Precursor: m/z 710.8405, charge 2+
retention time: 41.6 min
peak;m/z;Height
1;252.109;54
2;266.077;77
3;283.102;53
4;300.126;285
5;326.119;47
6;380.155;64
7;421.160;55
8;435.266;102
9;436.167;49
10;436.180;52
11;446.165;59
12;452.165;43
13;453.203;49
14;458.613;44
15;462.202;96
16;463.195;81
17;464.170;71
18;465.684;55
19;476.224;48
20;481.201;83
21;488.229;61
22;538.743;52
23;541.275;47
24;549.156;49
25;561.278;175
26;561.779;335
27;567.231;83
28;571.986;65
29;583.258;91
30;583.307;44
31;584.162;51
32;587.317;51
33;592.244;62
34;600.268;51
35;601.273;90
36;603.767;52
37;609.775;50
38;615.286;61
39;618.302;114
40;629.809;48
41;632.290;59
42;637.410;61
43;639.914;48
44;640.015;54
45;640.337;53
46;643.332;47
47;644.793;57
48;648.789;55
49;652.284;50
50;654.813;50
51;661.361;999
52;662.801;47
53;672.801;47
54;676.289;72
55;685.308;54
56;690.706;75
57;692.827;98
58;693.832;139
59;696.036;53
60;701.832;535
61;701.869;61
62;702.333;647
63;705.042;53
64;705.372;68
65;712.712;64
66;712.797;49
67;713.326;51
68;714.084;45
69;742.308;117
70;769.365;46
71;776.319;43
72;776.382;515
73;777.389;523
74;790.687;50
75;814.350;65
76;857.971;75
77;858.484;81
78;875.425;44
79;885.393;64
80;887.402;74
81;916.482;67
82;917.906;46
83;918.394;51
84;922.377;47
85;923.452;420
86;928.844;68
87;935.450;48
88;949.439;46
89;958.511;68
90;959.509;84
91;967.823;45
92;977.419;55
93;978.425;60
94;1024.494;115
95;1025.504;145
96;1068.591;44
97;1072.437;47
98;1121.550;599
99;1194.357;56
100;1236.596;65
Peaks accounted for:
283.102,b3-NH3
300.126,b3
380.155,b4-NH3
435.266,y3
481.201,b5-NH3
561.278,y9++
618.302,y10++
661.361,y5
701.832,precursor-H2O++
702.333,precursor-NH3++
742.308,b7-H2O
776.382,y6
923.452,y7
1024.494,y8
1025.504,y8 isotope
1121.550,y9
Candidate sequences:
- QGNPTFDPEFIR (confident, 99%)
Modified residues: none; Monoisotopic mass: 1419.6783 Da; Bond coverage: 7 of 11; Specificity: one end was not made by the enzyme; Residues the ladder does not order: Q1-G2, P8-E9, F10-R12

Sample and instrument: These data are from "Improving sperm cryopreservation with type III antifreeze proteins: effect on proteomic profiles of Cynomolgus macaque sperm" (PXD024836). Recorded for this sample: organism: Macaca fascicularis; material: sperm. Protease used: trypsin. Measurements were performed with timsTOF Pro as the instrument.